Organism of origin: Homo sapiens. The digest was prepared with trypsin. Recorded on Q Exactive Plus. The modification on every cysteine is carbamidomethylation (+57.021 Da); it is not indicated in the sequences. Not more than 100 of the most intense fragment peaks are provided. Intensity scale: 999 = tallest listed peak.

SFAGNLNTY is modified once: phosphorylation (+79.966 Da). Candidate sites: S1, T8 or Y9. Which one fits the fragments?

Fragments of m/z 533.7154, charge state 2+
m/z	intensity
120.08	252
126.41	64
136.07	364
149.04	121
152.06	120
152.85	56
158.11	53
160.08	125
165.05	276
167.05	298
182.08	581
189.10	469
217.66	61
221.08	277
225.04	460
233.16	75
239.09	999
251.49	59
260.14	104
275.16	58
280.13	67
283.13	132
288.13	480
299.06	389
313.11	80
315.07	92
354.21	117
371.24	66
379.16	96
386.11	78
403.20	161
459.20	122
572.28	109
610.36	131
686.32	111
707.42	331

y2 at 283.13, b2 at 315.07 and b3 at 386.11 will fit S1 but will not fit T8. Ion(s) y1 at 182.08, y2 at 283.13 and b2 at 315.07: match for S1, no match for Y9. The modified site is S1, giving S(+79.97)FAGNLNTY.

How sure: firm
Peak identities:
| m/z | ion |
|---|---|
| 182.08 | y1 |
| 288.13 | b3-H3PO4 |
| 136.07 | imm Y |
| 120.08 | imm F |
| 283.13 | y2 |
| 459.20 | b5-H3PO4 |
| 686.32 | b7-H3PO4 |
| 572.28 | b6-H3PO4 |
| 379.16 | y3-H2O |
| 315.07 | b2 |
| 386.11 | b3 |